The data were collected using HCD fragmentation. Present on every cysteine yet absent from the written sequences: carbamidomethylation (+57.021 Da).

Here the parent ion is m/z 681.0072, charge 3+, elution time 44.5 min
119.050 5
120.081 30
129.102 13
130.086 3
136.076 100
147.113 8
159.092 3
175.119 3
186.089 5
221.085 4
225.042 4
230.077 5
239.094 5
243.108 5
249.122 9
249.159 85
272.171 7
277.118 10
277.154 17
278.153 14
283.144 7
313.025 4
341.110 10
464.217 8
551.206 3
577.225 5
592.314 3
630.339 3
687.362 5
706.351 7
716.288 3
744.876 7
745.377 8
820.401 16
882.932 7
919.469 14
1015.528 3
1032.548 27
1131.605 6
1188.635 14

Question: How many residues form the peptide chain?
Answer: It has 18 residues.

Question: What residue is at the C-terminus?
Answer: Lysine (K)

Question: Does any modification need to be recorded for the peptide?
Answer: Modifications to report: none.

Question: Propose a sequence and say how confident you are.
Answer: LYFEDNAGVIVNNKGEMK
Estimated probability: 99%
Other contenders: none

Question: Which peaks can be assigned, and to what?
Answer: 120.08 (imm(F)) | 129.10 (y1-H2O) | 130.09 (y1-NH3) | 136.08 (imm(Y)) | 147.11 (y1) | 230.08 (DN internal) | 243.11 (NAG internal) | 249.12 (FE-CO internal) | 249.16 (a2) | 277.12 (FE internal) | 277.15 (b2) | 278.15 (y2) | 464.22 (y4) | 592.31 (y5) | 630.34 (y12²⁺) | 687.36 (y13²⁺) | 706.35 (y6) | 744.88 (y14²⁺) | 745.38 (y14²⁺ isotope) | 820.40 (y7) | 882.93 (y16²⁺) | 919.47 (y8) | 1015.53 (y9-NH3) | 1032.55 (y9) | 1131.61 (y10) | 1188.64 (y11)

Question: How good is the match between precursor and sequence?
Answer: The calculated value is m/z 681.0068, and the resulting error is +0.6 ppm.

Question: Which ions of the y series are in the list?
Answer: y1, y2, y4, y5, y6, y7, y8, y9, y10, y11, y12, y13, y14 and y16.

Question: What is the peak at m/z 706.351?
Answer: m/z 706.351 is identified as y6, representing the last 6 residues (NKGEMK), charge 1+.